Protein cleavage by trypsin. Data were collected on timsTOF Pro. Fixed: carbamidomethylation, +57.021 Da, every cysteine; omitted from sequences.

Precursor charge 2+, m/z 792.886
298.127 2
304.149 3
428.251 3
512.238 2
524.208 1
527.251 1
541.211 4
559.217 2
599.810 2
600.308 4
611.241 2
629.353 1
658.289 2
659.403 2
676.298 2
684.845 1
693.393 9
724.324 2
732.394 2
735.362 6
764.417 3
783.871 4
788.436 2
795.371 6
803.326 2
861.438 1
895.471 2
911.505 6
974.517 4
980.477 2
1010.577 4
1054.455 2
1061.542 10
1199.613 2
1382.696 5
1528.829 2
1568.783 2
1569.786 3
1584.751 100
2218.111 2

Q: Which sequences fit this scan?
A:
1. DSPSHSLESIIDER	99%

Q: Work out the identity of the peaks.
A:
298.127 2 n/a
304.149 3 n/a
428.251 3 n/a
512.238 2 n/a
524.208 1 b5
527.251 1 b10 2+
541.211 4 n/a
559.217 2 n/a
599.810 2 y10 2+
600.308 4 n/a
611.241 2 b6
629.353 1 n/a
658.289 2 n/a
659.403 2 n/a
676.298 2 n/a
684.845 1 n/a
693.393 9 n/a
724.324 2 b7
732.394 2 y6
735.362 6 y13 2+
764.417 3 n/a
783.871 4 precursor-H2O 2+
788.436 2 n/a
795.371 6 n/a
803.326 2 n/a
861.438 1 y7
895.471 2 n/a
911.505 6 n/a
974.517 4 y8
980.477 2 n/a
1010.577 4 n/a
1054.455 2 n/a
1061.542 10 y9
1199.613 2 n/a
1382.696 5 y12
1528.829 2 n/a
1568.783 2 n/a
1569.786 3 n/a
1584.751 100 precursor
2218.111 2 n/a

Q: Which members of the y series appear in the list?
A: y6, y7, y8, y9, y10, y12 and y13.

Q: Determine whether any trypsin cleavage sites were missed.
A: None.

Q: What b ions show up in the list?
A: b5, b6, b7 and b10.